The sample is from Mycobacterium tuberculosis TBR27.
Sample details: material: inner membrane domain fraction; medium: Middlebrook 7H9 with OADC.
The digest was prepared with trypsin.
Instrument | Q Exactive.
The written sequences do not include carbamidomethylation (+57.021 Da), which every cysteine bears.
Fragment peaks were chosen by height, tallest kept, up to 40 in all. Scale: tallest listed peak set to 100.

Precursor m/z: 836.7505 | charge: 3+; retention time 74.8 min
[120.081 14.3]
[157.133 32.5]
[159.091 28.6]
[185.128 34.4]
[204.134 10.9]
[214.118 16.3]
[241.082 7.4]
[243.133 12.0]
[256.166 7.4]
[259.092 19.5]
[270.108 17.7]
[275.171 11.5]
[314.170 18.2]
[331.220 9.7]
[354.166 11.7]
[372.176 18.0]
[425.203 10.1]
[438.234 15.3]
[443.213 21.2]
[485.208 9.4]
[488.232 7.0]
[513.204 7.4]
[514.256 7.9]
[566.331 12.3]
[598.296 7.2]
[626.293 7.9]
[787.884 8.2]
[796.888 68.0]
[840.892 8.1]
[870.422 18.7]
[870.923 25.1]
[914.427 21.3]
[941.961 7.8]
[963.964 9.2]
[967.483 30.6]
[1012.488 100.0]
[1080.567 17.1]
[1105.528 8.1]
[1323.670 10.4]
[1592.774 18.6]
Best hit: ALEELAAAFPGDGWLGSAADKYAGK
Conf.: very high, 99%
Could also be: -
PTMs: none
Chemical formula: C114H170N28O36
Theoretical neutral mass: 2507.2333 Da
Precursor error: -1.4 ppm
Explained intensity: 73%
Bonds covered: 12 of 24
Protein: ESX-1 secretion-associated protein EspA (espA, P9WJE1)
Species: Mycobacterium tuberculosis
Observed mass: 2507.230 Da
Stretches of unproven order: A1-L2, L5-A8, P10-D12, G13-W14, G16-D20, G24-K25
Interpreted peaks:
mz,ion
796.888,y(16)^2
185.128,b(2)
157.133,a(2)
967.483,y(10)
159.091,Imm-W
870.923,y(17)^2 isotope
443.213,b(4)
259.092,EE internal
870.422,y(17)^2
1592.774,y(16)
314.170,b(3)
372.176,LEE internal
270.108,PGD internal
1080.567,y(11)
214.118,AAA internal
438.234,y(4)
120.081,Imm-F
566.331,y(5)
243.133,LE internal
354.166,LEE-H2O internal
275.171,y(3)
204.134,y(2)
1323.670,y(13)
425.203,b(4)-H2O
787.884,y(16)-H2O^2
626.293,PGDGWL internal
241.082,EE-H2O internal
513.204,PGDGW internal
256.166,LAA internal